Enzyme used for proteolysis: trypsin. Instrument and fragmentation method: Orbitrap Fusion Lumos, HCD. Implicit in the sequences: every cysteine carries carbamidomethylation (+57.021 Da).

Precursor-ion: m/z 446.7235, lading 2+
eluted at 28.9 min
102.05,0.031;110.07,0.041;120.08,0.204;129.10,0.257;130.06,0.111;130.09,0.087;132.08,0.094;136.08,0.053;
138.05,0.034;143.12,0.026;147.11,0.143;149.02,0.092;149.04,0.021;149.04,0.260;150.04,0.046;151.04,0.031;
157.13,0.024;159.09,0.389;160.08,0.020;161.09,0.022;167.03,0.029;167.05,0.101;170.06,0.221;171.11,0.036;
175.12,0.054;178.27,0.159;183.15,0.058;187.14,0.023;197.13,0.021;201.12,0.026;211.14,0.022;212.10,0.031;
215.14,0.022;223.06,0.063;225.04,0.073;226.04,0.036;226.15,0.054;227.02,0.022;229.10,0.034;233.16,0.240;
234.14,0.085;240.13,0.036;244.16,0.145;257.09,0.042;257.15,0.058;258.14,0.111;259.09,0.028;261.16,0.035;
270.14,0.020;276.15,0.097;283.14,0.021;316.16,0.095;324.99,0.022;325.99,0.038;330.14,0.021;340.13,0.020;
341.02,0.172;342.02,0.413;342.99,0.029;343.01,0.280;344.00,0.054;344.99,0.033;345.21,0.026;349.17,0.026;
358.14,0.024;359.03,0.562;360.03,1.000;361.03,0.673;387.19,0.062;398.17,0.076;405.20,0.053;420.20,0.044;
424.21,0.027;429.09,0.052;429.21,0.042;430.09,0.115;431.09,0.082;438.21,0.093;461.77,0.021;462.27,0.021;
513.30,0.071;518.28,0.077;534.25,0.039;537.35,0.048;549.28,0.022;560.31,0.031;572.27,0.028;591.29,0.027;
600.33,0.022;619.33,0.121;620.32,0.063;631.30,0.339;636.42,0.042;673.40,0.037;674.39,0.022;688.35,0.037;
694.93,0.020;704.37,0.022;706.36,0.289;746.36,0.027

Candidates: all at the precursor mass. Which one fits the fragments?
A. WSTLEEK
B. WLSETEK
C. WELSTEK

A, WSTLEEK. b and y ions that find a matching peak: 6 for A, 3 for B and 4 for C.

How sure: 0.99
Peak identities:
ion	m/z
imm(E)	102.05
y1-H2O	129.10
y1-NH3	130.09
y1	147.11
imm(W)	159.09
y2-H2O	258.14
y2	276.15
y3-H2O	387.19
y3	405.20
p-NH3 2+	438.21
y4	518.28
y5	619.33
y6-H2O	688.35
y6	706.36